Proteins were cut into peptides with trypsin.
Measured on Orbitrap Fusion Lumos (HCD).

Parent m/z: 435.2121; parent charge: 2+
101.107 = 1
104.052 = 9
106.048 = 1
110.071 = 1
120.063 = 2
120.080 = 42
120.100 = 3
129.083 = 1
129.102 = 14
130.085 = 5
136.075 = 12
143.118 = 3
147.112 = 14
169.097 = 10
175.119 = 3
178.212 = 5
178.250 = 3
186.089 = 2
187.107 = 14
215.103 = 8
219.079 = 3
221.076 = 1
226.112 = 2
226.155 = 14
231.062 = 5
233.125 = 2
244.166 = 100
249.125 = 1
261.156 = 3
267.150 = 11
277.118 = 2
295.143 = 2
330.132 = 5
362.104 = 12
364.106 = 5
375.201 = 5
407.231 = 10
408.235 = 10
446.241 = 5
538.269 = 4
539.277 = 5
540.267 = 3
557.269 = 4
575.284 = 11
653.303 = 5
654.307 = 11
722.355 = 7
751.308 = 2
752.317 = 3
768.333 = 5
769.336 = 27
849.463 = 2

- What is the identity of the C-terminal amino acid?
  Lysine [K].

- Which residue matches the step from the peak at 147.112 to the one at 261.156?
  The spacing comes out at 114.044. That corresponds to asparagine (N), residue mass 114.043.

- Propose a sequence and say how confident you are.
  FFEANNK - 0.99

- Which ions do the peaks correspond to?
  - 101.107: immonium K
- 120.080: immonium F
- 129.102: y1-H2O+
- 130.085: y1-NH3+
- 147.112: y1+
- 261.156: y2+
- 267.150: a2+
- 295.143: b2+
- 375.201: y3+
- 446.241: y4+
- 557.269: y5-H2O+
- 575.284: y5+
- 722.355: y6+

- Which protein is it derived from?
  Uncharacterized protein (I4F81_001095, A0ACC3BKL2, Pyropia yezoensis), residues 21 to 27.

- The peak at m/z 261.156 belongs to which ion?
  m/z 261.156 = y2+; the last 2 residues (NK), charge 1+.

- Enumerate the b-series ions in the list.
  b2.

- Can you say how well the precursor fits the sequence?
  m/z (calc) = 435.2112; error = +2.0 ppm.